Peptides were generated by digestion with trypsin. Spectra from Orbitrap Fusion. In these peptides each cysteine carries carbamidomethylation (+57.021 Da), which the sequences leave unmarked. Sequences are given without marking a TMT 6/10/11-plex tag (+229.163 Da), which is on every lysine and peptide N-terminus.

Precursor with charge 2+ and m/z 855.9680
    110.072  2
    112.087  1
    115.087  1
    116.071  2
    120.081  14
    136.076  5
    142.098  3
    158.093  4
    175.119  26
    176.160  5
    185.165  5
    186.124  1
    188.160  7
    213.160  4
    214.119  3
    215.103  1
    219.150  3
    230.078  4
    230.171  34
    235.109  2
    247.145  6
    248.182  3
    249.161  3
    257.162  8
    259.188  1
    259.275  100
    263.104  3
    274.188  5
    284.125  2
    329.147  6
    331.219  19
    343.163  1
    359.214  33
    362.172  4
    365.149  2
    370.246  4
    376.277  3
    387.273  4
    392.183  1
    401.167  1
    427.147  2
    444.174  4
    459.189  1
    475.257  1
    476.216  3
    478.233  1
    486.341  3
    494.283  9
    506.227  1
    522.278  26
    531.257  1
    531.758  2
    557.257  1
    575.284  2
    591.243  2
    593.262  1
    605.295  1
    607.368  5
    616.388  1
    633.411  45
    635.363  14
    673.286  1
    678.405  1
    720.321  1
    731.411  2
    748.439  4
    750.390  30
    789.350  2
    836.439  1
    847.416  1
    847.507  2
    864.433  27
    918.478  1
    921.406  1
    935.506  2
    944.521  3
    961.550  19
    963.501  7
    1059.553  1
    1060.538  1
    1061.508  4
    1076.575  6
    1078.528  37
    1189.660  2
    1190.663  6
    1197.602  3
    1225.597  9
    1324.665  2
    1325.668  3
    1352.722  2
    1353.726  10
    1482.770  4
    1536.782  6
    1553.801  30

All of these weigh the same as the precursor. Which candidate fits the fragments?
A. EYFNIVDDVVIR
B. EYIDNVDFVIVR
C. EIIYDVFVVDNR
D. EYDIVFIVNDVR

EYIDNVDFVIVR, option B. Ion matches (b and y): 9 for A, 20 for B, 5 for C and 8 for D.

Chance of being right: 99%
Ions assigned: 175.119 -> y1; 274.188 -> y2; 387.273 -> y3; 486.341 -> y4; 633.411 -> y5; 748.439 -> y6; 847.507 -> y7; 961.550 -> y8; 1076.575 -> y9; 1189.660 -> y10; 1352.722 -> y11; 359.214 -> b1; 522.278 -> b2; 635.363 -> b3; 750.390 -> b4; 864.433 -> b5; 963.501 -> b6; 1078.528 -> b7; 1225.597 -> b8; 1324.665 -> b9; 158.093 -> y1-NH3; 257.162 -> y2-NH3; 370.246 -> y3-NH3; 616.388 -> y5-NH3; 731.411 -> y6-NH3; 944.521 -> y8-NH3; 1059.553 -> y9-NH3; 1061.508 -> b7-NH3; 331.219 -> a1; 494.283 -> a2; 607.368 -> a3; 836.439 -> a5; 935.506 -> a6; 1197.602 -> a8; 185.165 -> int. VI-CO; 186.124 -> int. NV-CO; 213.160 -> int. VI; 214.119 -> int. NV; 215.103 -> int. VD; 219.150 -> int. FV-CO; 230.078 -> int. DN; 235.109 -> int. DF-CO; 247.145 -> int. FV; 263.104 -> int. DF; 329.147 -> int. DNV; 343.163 -> int. IDN; 362.172 -> int. VDF; 392.183 -> int. YID; 444.174 -> int. DNVD; 475.257 -> int. DFVI; 476.216 -> int. NVDF; 506.227 -> int. YIDN; 112.087 -> imm R-NH3; 120.081 -> imm F; 136.076 -> imm Y; 230.171 -> cleaved tag; 1325.668 -> b9 M+1